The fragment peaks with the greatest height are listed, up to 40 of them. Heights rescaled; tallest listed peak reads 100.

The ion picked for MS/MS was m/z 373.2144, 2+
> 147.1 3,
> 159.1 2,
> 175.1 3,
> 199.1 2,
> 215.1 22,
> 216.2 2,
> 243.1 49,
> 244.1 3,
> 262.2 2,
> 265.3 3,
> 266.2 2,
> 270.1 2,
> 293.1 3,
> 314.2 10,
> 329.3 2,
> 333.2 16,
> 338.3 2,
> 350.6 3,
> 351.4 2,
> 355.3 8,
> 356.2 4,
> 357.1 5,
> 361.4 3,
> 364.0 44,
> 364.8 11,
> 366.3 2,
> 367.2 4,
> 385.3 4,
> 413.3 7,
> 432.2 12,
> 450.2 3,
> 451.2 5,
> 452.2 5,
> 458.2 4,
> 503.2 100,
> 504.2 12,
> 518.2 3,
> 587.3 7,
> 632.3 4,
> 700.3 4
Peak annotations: 175.1 y1 | 262.2 y2 | 333.2 y3 | 432.2 y4 | 503.2 y5 | 632.3 y6 | 243.1 b2 | 314.2 b3 | 413.3 b4 | 215.1 a2 | 385.3 a4 | 364.0 p-H2O^2+ | 504.2 y5 13C
Candidate: LEAVASR [near certain]
Modified residues: none
Formula: C31H56N10O11
Calculated mass: 744.4130 Da
Precursor error: +1.7 ppm
Share of listed intensity explained: 74%
Precursor neutral mass: 744.414 Da
Order taken from the database: none

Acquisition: Organism: Magallana gigas. Recorded for this sample: material: gill mitochondria; extract: phosphoprotein-enriched mitochondrial proteins. Cleavage enzyme: trypsin. MS2 resolution: low (0.5 m/z tolerance).